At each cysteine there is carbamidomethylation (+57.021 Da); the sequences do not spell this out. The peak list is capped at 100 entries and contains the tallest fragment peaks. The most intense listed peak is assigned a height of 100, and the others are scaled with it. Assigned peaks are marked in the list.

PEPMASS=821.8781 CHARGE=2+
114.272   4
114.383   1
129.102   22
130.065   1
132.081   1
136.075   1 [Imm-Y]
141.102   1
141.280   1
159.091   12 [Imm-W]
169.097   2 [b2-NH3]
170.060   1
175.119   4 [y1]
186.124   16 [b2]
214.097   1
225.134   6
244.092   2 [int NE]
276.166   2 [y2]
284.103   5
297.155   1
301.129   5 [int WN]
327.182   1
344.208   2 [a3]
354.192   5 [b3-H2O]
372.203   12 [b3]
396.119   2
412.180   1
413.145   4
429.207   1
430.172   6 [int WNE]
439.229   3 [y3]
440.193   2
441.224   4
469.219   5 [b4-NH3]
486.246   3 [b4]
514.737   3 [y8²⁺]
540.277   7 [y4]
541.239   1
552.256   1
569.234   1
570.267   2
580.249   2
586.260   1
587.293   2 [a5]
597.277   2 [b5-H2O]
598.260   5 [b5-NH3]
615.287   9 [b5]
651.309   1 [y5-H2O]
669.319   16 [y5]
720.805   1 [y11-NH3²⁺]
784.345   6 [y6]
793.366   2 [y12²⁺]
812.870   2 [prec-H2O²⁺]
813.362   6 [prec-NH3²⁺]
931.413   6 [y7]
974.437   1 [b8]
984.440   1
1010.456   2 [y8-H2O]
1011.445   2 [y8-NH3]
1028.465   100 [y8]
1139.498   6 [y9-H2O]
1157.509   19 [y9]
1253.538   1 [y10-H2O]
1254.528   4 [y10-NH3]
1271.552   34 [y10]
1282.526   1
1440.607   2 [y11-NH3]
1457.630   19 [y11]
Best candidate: GKWNEPFDETYTR
Reliability: very strong, 99%
Other possibilities: none
Modified residues: none
Elemental formula: C74H103N19O24
Explained intensity: 83%
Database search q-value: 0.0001
Precursor neutral mass: 1641.742 Da
Residues whose order the peaks leave open: none

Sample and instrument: Taxon: Homo sapiens. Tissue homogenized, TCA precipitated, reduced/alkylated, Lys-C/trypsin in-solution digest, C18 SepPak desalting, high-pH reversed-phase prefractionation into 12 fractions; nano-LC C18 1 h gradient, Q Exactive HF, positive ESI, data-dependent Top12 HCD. Experimental condition: material: right atrium biopsy; clinical group: mitral valve regurgitation; fraction: 3. Enzyme: trypsin. These are HCD spectra.